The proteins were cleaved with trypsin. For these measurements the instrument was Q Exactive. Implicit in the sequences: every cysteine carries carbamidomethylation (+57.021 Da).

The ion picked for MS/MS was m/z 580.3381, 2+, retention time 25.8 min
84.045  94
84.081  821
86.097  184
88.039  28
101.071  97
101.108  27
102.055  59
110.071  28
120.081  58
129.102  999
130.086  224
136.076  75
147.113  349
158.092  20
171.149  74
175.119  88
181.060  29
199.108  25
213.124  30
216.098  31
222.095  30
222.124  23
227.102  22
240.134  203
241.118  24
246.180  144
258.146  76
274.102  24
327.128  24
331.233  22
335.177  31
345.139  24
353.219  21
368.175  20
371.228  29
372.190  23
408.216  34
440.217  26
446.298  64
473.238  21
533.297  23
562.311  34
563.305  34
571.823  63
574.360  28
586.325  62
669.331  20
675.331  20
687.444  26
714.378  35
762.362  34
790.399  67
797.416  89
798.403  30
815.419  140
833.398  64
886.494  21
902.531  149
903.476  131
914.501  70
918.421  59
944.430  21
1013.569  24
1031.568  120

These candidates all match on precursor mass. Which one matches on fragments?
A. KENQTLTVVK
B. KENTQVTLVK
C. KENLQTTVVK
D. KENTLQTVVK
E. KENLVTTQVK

Final answer: D, KENTLQTVVK. Compare the matched b and y ions: 12 for A, 10 for B, 12 for C, 16 for D and 8 for E.

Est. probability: 99%
Peak assignments: 84.045 is imm(E-H2O), 84.081 is imm(K-NH3), 86.097 is imm(L/I), 101.071 is imm(Q), 101.108 is a1, 102.055 is imm(E), 129.102 is y1-H2O, 130.086 is y1-NH3, 147.113 is y1, 240.134 is b2-H2O, 241.118 is b2-NH3, 246.180 is y2, 258.146 is b2, 327.128 is internal-ENT-H2O, 345.139 is internal-ENT, 372.190 is b3, 408.216 is b7^2+, 446.298 is y4, 473.238 is b4, 571.823 is precursor-NH3^2+, 574.360 is y5, 586.325 is b5, 687.444 is y6, 714.378 is b6, 797.416 is b7-H2O, 798.403 is b7-NH3, 815.419 is b7, 902.531 is y8, 914.501 is b8, 1013.569 is b9, 1031.568 is y9
Likely also present: EKLEQSDALK (2+, m/z 580.81): 331.233 is y3, 371.228 is b3, 533.297 is y5, 790.399 is y7, 903.476 is y8